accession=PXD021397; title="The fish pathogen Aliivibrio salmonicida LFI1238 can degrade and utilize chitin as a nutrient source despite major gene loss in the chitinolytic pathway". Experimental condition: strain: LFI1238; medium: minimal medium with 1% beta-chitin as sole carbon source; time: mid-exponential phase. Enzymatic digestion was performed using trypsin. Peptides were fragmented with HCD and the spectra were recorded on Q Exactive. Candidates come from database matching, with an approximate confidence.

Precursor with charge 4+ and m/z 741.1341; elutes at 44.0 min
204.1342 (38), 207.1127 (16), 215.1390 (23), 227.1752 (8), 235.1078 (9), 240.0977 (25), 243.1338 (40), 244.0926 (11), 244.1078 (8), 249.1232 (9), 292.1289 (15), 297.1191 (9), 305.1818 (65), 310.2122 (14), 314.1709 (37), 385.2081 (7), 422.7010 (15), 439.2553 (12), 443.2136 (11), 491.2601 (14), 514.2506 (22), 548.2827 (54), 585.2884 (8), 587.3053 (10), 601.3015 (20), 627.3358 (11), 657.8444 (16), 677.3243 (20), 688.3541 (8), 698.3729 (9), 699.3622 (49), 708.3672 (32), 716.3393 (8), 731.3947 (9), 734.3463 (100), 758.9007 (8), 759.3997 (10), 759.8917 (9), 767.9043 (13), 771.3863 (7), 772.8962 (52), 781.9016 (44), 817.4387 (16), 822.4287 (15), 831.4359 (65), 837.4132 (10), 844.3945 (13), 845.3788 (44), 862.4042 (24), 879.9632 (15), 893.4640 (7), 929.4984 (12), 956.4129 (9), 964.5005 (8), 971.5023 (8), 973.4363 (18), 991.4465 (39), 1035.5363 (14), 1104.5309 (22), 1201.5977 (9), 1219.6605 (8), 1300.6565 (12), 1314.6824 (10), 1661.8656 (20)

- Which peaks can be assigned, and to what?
  y2 at 204.1342; int. IT at 215.1390; int. EL at 243.1338; int. GEG at 244.0926; int. GW at 244.1078; int. TF at 249.1232; y3 at 305.1818; int. PVI at 310.2122; b3 at 314.1709; int. EAIA at 385.2081; y8-H2O 2+ at 422.7010; int. PVIE at 439.2553; b4 at 443.2136; y4 at 491.2601; b5 at 514.2506; y5 at 548.2827; b12 2+ at 601.3015; b6 at 627.3358; b13 2+ at 657.8444; y6 at 677.3243; b7 at 698.3729; b14-H2O 2+ at 699.3622; b14 2+ at 708.3672; y7-H2O at 716.3393; y7 at 734.3463; b15-H2O 2+ at 772.8962; b15 2+ at 781.9016; b9-H2O at 822.4287; b16 2+ at 831.4359; y8-H2O at 844.3945; y8-NH3 at 845.3788; y8 at 862.4042; b17 2+ at 879.9632; b18 2+ at 929.4984; y9-H2O at 973.4363; y9 at 991.4465; y10 at 1104.5309; b12 at 1201.5977; y12 at 1300.6565; b13 at 1314.6824; b16 at 1661.8656

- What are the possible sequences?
  AELEAIAAAHSHITFVPVIEQGEGWTGK [99%]